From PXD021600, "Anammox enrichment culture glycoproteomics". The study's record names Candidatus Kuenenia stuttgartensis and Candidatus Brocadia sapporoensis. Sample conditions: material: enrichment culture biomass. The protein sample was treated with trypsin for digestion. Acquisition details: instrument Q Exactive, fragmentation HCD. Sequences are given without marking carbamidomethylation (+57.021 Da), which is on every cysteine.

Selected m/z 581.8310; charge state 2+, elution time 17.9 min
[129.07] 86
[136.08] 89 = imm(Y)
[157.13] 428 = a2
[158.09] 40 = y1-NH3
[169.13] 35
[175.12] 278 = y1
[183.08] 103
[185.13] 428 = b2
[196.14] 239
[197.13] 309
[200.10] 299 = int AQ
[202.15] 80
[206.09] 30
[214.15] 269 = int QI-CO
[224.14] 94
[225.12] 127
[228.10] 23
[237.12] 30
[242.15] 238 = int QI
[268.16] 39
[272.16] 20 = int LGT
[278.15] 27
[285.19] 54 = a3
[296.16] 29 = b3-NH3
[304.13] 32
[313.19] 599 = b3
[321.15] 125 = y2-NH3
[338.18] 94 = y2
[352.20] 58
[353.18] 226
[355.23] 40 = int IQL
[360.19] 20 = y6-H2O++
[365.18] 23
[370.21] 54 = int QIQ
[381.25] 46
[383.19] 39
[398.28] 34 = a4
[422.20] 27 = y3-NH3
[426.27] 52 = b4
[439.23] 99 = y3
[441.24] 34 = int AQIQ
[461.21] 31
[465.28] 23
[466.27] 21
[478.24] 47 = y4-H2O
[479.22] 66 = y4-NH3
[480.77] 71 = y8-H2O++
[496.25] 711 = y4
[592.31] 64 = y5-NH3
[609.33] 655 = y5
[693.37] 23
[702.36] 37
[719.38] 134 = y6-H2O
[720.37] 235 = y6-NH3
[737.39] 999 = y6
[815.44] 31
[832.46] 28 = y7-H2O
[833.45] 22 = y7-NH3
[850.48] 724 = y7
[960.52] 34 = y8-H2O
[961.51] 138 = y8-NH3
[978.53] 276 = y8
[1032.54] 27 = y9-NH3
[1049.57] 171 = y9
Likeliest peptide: LAQIQLGTYR (99%)
Mods: none
Calculated monoisotopic mass: 1161.6506 Da
Bond coverage: 9 of 9
Observed mass: 1161.647 Da
Order not shown by the fragments: none